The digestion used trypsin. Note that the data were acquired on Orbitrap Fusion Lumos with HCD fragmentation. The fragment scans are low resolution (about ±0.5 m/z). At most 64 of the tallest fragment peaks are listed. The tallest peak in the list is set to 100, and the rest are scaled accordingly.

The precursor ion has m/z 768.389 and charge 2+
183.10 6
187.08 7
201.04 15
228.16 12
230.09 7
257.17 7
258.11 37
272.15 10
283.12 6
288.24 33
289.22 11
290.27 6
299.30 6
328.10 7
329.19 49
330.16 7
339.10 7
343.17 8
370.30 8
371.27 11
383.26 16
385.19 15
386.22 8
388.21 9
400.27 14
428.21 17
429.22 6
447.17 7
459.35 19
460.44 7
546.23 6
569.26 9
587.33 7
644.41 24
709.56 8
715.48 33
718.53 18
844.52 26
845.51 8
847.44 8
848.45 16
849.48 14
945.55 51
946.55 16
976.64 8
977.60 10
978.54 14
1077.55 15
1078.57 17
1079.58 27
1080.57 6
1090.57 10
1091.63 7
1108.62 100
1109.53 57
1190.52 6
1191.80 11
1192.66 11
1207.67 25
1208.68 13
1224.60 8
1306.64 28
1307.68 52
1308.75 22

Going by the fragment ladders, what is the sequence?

Precursor m/z 768.389, charge 2+, neutral mass 1534.763 Da.

We read the y series from the C-terminus, starting from water plus a proton (19.018):
y 388.21: +369.19 = a gap, not read here
y 459.35: +71.14 = A
y 587.33: +127.98 = K/Q
y 644.41: +57.08 = G
y 715.48: +71.07 = A
y 844.52: +129.04 = E
y 945.55: +101.03 = T
y 1108.62: +163.07 = Y
y 1207.67: +99.05 = V
Between the last y ion and the whole peptide (MH+): 328.10 = a gap, not read here

From the N-terminus, the b series, with one proton (1.007) as its origin:
b 258.11: +257.10 = a gap that could be A + W, or E + K/Q, or R + T
b 329.19: +71.08 = A
b 428.21: +99.02 = V
b 1077.55: +649.34 = a gap, not read here

From these steps alone: [gap 257.10]AVYTEAG(K/Q)A[gap 369.19].

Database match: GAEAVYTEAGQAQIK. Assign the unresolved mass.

GAE weighs 257.101, for the gap of 257.10.
QIK weighs 369.238, for the gap of 369.19.
Calculated mass 1534.763 Da; observed 1534.763 Da.

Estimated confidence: 99%
Fragment assignments: 1108.62 -> y10 | 1109.53 -> y10 isotope | 945.55 -> y9 | 329.19 -> b4 | 258.11 -> b3 | 715.48 -> y7 | 844.52 -> y8 | 1207.67 -> y11 | 644.41 -> y6 | 459.35 -> y4 | 428.21 -> b5 | 946.55 -> y9 isotope | 1077.55 -> b11 | 400.27 -> a5 | 1208.68 -> y11 isotope | 371.27 -> y3-17 | 1090.57 -> y10-18 | 388.21 -> y3 | 370.30 -> y3-18 | 845.51 -> y8 isotope | 460.44 -> y4 isotope | 230.09 -> a3 | 587.33 -> y5 | 429.22 -> b5 isotope